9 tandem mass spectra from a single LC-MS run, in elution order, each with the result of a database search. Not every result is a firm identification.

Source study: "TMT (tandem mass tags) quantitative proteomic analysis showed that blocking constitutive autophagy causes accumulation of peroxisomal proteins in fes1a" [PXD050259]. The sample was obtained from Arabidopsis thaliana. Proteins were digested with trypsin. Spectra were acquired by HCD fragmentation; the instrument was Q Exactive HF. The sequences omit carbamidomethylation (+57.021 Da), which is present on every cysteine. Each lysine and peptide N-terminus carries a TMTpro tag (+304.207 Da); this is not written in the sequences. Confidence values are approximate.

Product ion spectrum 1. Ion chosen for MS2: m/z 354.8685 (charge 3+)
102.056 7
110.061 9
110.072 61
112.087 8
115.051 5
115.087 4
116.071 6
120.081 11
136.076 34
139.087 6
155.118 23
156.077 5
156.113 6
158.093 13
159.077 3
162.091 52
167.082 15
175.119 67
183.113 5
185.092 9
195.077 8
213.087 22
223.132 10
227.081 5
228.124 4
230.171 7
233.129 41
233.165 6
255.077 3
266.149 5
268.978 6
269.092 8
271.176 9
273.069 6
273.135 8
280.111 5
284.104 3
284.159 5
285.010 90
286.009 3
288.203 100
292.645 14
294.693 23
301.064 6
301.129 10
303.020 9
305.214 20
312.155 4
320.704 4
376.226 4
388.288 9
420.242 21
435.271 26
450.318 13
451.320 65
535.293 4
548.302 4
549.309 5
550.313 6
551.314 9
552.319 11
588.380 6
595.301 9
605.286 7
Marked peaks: none
First choice: unidentified

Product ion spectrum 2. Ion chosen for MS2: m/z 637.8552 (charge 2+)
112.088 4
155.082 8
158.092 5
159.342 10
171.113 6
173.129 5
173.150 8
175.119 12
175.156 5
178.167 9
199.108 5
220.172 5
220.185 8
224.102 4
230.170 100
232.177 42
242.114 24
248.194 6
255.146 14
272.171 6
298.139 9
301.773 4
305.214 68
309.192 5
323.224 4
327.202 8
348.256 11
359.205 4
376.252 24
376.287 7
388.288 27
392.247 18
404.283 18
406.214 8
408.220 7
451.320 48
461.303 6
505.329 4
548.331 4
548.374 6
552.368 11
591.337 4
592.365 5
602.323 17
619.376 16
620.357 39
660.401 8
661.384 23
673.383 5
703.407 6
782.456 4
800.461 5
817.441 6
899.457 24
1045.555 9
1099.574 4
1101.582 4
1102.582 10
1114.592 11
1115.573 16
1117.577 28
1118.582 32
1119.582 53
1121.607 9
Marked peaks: imm(R-NH3) 112.088, y1-NH3 158.092, y1 175.119, y2-NH3 255.146, y2 272.171, cleaved tag 305.214, a1 348.256, y3 359.205, b1 376.252, y6 602.323, b4 673.383, b6 817.441, y9 899.457
First choice: APAESGVSPR [90%]
Elemental formula: C48[13C]7H92N14[15N]2O18
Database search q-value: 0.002

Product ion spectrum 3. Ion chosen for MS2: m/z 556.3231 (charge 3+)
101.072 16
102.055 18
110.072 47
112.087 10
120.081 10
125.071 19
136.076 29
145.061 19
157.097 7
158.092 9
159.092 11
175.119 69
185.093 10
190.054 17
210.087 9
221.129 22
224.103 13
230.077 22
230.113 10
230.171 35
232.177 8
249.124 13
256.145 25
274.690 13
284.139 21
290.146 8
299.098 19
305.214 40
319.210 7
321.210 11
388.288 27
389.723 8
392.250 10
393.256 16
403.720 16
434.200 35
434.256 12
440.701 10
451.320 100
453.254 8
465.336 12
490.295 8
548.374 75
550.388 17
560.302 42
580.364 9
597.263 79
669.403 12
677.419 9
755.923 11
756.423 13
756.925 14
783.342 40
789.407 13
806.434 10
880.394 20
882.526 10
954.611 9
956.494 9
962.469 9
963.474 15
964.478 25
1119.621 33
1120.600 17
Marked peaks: imm(E) 102.055, imm(R-NH3) 112.087, y2^2+ 274.690, cleaved tag 305.214, b4^2+ 403.720, y1 451.320, b5^2+ 453.254, y2 548.374, b7^2+ 560.302, b4-NH3 789.407, b4 806.434, y7 1119.621
First choice: RSEEVVDPK [55%] / something else [45%]

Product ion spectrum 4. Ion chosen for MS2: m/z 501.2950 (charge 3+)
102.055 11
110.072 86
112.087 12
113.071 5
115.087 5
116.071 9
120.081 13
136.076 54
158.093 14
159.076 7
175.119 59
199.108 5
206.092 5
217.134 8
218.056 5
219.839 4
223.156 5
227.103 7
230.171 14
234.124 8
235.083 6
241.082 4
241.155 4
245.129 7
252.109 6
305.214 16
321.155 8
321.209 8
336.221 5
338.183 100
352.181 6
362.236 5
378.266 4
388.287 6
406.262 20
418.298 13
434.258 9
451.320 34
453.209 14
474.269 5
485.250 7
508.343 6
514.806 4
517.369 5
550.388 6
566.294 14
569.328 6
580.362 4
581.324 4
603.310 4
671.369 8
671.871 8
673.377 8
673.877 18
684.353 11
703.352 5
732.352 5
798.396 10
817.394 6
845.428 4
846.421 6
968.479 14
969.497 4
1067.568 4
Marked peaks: imm(E) 102.055, imm(R-NH3) 112.087, y1-NH3 158.093, y1 175.119, cleaved tag 305.214, b1 418.298, y4 474.269, b6^2+ 514.806, b2 517.369, y5 603.310, y6 732.352, y8-NH3 968.479
First choice: LVPREEVAER [80%] / IVPREEVAER [10%]
These differ only by I and L, which have the same mass.

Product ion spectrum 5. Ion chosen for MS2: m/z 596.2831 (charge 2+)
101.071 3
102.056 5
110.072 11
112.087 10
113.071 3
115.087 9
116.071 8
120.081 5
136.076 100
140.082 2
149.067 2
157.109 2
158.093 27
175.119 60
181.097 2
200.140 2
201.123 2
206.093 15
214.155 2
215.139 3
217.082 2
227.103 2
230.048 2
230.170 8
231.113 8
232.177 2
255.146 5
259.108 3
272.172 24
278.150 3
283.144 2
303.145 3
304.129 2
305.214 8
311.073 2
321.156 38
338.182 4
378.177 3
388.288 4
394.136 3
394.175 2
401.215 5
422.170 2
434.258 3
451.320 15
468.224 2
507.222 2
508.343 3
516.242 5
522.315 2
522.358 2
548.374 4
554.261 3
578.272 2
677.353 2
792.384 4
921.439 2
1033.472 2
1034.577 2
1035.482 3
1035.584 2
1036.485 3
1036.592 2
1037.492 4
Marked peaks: none
First choice: unknown

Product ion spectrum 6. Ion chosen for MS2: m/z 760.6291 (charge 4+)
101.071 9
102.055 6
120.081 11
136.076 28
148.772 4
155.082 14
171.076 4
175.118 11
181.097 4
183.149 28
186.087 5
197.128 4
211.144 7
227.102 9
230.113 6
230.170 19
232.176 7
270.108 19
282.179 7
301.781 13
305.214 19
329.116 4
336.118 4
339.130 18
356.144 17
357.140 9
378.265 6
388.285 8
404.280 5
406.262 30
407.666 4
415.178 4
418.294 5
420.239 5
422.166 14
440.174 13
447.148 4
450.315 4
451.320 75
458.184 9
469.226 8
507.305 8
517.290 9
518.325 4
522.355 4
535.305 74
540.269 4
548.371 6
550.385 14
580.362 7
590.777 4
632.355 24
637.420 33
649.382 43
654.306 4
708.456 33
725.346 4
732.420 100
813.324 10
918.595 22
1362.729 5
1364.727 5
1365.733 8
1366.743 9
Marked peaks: none
First choice: no confident match

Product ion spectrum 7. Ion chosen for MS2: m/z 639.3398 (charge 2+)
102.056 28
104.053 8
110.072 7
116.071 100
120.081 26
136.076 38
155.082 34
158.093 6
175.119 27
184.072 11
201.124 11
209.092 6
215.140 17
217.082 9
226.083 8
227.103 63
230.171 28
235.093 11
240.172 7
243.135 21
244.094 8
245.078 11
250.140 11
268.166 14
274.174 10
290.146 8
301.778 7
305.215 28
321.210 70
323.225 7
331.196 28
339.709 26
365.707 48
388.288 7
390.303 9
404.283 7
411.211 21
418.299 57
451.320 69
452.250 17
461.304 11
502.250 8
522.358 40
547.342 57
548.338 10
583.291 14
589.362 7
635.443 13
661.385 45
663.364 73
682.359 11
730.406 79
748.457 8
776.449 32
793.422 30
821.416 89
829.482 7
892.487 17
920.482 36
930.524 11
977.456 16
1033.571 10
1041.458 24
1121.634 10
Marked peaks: imm(E) 102.056, y1 116.071, y2-H2O 227.103, cleaved tag 305.215, a1 390.303, b1 418.299, b2 547.342, b3 661.385, a4 793.422, b4 821.416, a5 892.487, b5 920.482, b6 1033.571
First choice: LENCVLEP [90%]
Elemental formula: C49[13C]7H93N11[15N]2O18S
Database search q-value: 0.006

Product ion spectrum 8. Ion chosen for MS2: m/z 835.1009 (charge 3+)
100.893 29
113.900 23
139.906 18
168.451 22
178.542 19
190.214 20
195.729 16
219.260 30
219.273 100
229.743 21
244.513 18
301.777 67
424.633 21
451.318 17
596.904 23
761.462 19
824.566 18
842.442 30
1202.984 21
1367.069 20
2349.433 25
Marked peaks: none
First choice: unidentified

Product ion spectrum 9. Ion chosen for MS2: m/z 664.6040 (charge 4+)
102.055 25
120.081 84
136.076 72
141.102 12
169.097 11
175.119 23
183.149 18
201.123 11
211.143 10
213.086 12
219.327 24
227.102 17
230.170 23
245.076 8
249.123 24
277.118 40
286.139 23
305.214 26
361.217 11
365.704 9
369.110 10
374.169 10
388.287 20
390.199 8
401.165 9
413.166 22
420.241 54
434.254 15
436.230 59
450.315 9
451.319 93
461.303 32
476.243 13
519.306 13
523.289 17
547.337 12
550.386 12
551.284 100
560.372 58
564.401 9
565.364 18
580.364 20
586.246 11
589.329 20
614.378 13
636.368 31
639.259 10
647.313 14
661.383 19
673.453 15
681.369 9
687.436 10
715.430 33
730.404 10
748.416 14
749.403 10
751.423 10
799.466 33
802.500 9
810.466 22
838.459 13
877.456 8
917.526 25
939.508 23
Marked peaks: imm(E) 102.055, cleaved tag 305.214, y1 451.319, b2 461.303, b3 560.372, y2 565.364, b4 673.453, y4 751.423, b5 802.500, y5 838.459, b6 917.526, y6 939.508
First choice: GVVIEDITEENNVTSGENK [99%]
Elemental formula: C100[13C]14H189N25[15N]4O42
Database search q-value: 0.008